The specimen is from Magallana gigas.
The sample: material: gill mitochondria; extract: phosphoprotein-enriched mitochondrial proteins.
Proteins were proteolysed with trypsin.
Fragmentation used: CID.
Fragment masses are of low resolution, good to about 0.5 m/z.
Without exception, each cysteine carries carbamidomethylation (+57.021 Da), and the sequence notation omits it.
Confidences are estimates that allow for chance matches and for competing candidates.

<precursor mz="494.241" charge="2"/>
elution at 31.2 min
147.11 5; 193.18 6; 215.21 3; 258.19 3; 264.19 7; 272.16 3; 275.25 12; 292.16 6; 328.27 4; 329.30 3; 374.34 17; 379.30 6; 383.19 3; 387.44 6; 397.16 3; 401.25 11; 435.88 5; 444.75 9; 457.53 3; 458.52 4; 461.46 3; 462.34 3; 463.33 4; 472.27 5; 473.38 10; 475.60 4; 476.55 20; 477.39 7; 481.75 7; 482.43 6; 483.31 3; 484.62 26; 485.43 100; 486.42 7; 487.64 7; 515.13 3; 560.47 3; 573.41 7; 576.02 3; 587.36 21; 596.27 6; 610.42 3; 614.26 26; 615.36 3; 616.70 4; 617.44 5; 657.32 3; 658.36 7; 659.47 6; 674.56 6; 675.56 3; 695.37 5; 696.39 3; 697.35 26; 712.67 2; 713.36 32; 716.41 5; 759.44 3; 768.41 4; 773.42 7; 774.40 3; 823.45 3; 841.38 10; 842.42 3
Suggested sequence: (+42.01)-GDGENVVQK - 99%
Modifications: acetylation on the N-terminus
Elemental formula: C40H66N12O17
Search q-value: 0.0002
Residues the ladder does not order: none
Peak annotations: 147.11 = y1, 215.21 = b2, 258.19 = y2-NH3, 272.16 = b3, 275.25 = y2, 374.34 = y3, 383.19 = b4-H2O, 401.25 = b4, 444.75 = y8 2+, 473.38 = y4, 485.43 = precursor-H2O 2+, 515.13 = b5, 587.36 = y5, 596.27 = b6-H2O, 614.26 = b6, 615.36 = b6 iso1, 695.37 = b7-H2O, 713.36 = b7, 716.41 = y6, 773.42 = y7, 774.40 = y7 iso1, 823.45 = b8-H2O, 841.38 = b8, 842.42 = b8 iso1